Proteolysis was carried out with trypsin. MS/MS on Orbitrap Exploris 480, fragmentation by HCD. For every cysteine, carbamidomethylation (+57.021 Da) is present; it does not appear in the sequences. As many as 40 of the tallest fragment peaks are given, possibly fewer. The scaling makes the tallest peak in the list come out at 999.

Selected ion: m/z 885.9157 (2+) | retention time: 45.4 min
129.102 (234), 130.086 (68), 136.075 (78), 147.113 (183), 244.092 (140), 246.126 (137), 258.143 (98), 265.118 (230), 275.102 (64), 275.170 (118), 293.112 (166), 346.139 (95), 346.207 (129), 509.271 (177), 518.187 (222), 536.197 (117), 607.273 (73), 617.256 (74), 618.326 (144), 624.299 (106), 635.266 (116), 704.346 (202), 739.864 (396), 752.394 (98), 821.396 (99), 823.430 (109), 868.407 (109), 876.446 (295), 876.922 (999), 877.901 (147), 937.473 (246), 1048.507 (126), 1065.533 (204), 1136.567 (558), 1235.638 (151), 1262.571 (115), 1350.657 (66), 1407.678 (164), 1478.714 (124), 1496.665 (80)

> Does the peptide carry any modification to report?
None.

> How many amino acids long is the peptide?
A total of 16 residues.

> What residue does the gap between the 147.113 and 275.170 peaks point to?
The gap comes to 128.057. The residue that fits is glutamine (Q), residue mass 128.059.

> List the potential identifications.
EYAGDVAQNAKDYAQK, confident, 99%

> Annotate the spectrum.
1136.567  y_10
739.864  y_14++
937.473  y_8
129.102  y_1-H2O
265.118  a_2
518.187  b_5-H2O
1065.533  y_9
704.346  y_13++
147.113  y_1
509.271  y_4
293.112  b_2
1407.678  y_13
1235.638  y_11
618.326  y_11++
244.092  int AGD
346.207  y_3
1048.507  y_9-NH3
1478.714  y_14
275.170  y_2
536.197  b_5
635.266  b_6
1262.571  b_12
823.430  y_7
624.299  y_5
821.396  y_15++
258.143  y_2-NH3
752.394  y_6
346.139  b_3-H2O
1496.665  b_14
136.075  imm. Y
617.256  b_6-H2O
607.273  y_5-NH3
130.086  y_1-NH3
1350.657  y_12
275.102  b_2-H2O

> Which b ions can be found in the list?
b2, b5, b6, b12 and b14.